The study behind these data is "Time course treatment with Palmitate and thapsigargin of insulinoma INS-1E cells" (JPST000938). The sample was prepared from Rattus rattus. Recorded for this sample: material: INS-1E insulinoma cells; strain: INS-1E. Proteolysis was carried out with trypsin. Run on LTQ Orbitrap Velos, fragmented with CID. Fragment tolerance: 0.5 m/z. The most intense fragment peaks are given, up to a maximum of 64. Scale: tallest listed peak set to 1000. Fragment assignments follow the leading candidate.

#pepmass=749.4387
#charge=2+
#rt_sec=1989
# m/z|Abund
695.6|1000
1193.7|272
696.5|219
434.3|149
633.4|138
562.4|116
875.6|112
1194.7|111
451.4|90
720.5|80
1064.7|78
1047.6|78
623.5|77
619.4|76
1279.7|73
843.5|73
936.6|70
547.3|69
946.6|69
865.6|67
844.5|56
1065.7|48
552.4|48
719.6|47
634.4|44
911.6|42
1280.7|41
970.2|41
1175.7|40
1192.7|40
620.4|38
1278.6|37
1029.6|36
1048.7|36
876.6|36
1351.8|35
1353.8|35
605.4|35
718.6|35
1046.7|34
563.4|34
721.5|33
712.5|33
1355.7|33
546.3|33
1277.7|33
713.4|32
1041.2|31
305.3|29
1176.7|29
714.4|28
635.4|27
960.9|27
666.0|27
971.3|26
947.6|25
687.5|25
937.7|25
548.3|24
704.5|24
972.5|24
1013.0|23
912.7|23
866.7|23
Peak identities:
m/z 451.4: y1 +K[+304.2054]
m/z 552.4: y2 +T
m/z 623.5: y3 +A
m/z 865.6: y5 +LE
m/z 936.6: y6 +A
m/z 1064.7: y7 +Q
m/z 434.3: b1 +[+304.2054]-E
m/z 562.4: b2 +Q
m/z 633.4: b3 +A
m/z 875.6: b5 +LE
m/z 946.6: b6 +A
m/z 1046.7: y7-H2O
m/z 1029.6: b7-H2O
m/z 563.4: b2 13C
m/z 634.4: b3 13C
m/z 866.7: y5 13C
m/z 876.6: b5 13C
m/z 937.7: y6 13C
m/z 947.6: b6 13C
m/z 1065.7: y7 13C
What it could be:
#1 [+304.2054]-EQALEATK[+304.2054]	98%
PTMs: an iTRAQ 8-plex tag on the N-terminus and an iTRAQ 8-plex tag on K8
Calculated mass: 1496.8660 Da
Error: -2.1 ppm
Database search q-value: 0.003
Order taken from the database: L4-E5